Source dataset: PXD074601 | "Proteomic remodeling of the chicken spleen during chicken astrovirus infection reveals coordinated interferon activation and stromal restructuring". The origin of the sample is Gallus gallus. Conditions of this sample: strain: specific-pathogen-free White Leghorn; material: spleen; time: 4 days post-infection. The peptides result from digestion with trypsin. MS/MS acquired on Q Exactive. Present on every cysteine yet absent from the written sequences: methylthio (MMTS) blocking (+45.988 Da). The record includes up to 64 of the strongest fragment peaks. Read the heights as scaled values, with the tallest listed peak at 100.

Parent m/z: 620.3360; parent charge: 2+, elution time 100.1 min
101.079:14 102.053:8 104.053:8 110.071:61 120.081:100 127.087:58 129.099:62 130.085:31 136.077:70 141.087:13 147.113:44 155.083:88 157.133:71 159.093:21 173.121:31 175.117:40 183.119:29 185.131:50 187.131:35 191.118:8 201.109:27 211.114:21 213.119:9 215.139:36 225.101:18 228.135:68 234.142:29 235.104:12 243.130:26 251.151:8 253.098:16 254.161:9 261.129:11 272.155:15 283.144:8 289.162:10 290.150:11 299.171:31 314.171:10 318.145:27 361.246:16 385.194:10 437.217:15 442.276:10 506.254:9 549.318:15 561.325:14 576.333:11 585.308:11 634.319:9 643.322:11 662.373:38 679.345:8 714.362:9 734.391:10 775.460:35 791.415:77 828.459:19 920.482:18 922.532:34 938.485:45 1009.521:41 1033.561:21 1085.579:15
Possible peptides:
  GPYFLTAETLK | 99%
PTMs: none
Formula: C59H90N12O17
Calculated mass: 1238.6547 Da
Mass error: +2.2 ppm
Bond coverage: 7 of 10
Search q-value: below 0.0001
Neutral mass: 1238.657 Da
Residues whose order the peaks leave open: G1-P2, A7-E8, T9-L10
Peak assignments:
147.113 y1
361.246 y3
561.325 y5
662.373 y6
775.460 y7
922.532 y8
1085.579 y9
155.083 b2
318.145 b3
679.345 b6
130.085 y1-NH3
127.087 a2
290.150 a3
120.081 imm F
136.077 imm Y
Further peaks fit a co-eluting peptide: LNAFGNAFLNR [z=2] - b2 228.135, y2 289.162, b3 299.171, y4 549.318, y6 734.391, y7 791.415, y8 938.485, y9 1009.521